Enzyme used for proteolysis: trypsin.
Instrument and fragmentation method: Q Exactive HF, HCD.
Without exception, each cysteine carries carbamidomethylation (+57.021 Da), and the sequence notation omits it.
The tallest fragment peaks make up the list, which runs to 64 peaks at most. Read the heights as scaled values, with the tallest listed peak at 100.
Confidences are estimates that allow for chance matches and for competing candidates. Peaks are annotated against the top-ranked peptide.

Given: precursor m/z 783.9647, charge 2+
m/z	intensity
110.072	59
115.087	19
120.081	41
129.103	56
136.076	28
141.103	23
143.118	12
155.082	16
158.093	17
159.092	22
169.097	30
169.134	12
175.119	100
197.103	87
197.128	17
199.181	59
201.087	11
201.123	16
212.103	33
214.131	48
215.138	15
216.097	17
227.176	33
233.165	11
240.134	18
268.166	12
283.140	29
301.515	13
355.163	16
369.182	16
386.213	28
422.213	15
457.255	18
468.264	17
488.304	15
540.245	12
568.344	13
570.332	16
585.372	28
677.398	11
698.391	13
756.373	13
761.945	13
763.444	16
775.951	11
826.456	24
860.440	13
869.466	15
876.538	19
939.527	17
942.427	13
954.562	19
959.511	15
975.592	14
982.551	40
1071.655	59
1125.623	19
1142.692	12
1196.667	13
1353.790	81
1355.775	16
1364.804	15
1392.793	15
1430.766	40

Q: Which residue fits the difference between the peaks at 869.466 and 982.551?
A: The match is leucine or isoleucine (L/I): gap 113.085, residue mass 113.084.

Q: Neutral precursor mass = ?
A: 1565.915 Da, calculated as (m/z − 1.00728) × 2.

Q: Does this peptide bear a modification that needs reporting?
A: No modifications to list.

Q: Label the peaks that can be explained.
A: 175.119 y1, 585.372 y5, 1071.655 y9, 1142.692 y10, 1353.790 y12, 677.398 y12²⁺, 214.131 b2, 756.373 b7, 869.466 b8, 982.551 b9, 1392.793 b13, 158.093 y1-NH3, 568.344 y5-NH3, 197.103 b2-NH3, 1364.804 a13, 283.140 int PNA, 136.076 imm(Y)

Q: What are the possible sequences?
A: GRPNAPYLIPVTLR
Reliability: very strong, 99%